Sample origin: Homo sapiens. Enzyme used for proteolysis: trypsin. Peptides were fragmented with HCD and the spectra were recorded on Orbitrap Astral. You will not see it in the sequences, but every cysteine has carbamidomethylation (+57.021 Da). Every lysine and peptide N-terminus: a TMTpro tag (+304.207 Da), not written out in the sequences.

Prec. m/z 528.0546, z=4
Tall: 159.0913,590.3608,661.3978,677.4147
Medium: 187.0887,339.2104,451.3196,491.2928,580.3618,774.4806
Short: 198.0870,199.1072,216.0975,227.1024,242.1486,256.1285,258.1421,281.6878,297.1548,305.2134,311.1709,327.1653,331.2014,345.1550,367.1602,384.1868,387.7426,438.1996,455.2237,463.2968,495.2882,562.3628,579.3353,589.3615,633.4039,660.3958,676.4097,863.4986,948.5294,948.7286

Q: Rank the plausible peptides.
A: WVAIQSVSAWPEK
Reliability: 99%
Could also be: none found

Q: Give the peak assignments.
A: 451.3196 [y1 +K]; 580.3618 [y2 +E]; 677.4147 [y3 +P]; 339.2104 [y3²⁺]; 863.4986 [y4 +W]; 491.2928 [b1 +W]; 590.3608 [b2 +V]; 661.3978 [b3 +A]; 774.4806 [b4 +I]; 463.2968 [a1]; 562.3628 [a2]; 633.4039 [a3]; 198.0870 [internal QS-H2O]; 199.1072 [internal PE-CO]; 216.0975 [internal QS]; 227.1024 [internal PE]; 242.1486 [internal IQ]; 258.1421 [internal VSA]; 345.1550 [internal SAW]; 159.0913 [imm. W]; 305.2134 [tag ion]

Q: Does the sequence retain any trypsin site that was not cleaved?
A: Zero missed sites.

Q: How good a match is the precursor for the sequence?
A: Theory gives m/z 528.0552; the error is then -1.1 ppm.

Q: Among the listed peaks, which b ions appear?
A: b1, b2, b3 and b4.

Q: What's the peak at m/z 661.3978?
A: Ion: b3. m/z: 661.3978. Corresponds to the first 3 residues (WVA), charge 1+.